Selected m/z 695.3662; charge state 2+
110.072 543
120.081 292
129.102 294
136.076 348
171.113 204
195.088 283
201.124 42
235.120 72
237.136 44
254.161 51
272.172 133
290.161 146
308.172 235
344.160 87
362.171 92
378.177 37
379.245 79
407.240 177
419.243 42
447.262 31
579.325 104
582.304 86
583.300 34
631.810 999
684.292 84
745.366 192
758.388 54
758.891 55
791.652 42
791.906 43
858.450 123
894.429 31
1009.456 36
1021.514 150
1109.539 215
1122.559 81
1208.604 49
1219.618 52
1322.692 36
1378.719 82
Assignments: 272.172 y2 +PR, 419.243 y3 +F, 582.304 y4 +Y, 745.366 y5 +Y, 858.450 y6 +I, 1021.514 y7 +Y, 1122.559 y8 +T, 1219.618 y9 +P, 171.113 b2 +GI, 254.161 y2-H2O, 344.160 int. PTY-H2O, 362.171 int. PTY, 120.081 Imm-F, 136.076 Imm-Y
Rank 1: GIPTYIYYFPR
Est. probability: 99%
Close rivals: none found
Chemical formula: C70H96N14O16; Precursor mass error: +3.6 ppm; Backbone bonds with an ion: 8 of 10; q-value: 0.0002; Protein match: Chromodomain-helicase-DNA-binding protein 1-like (Chd1l, Q9CXF7); Position in protein: 872-882; Measured neutral mass: 1388.718 Da

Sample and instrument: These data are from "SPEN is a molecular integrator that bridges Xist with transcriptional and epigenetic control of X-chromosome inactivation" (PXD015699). The sample derives from Mus musculus. Nuclear extracts from 50 million cells, sonication and Benzonase digestion, overnight GFP-trap magnetic agarose immunoprecipitation, five washes. Sample conditions: material: nuclear extract; extract: GFP-trap immunoprecipitate. Proteolysis: trypsin. Precursors were fragmented using HCD; instrument: Q Exactive HF-X.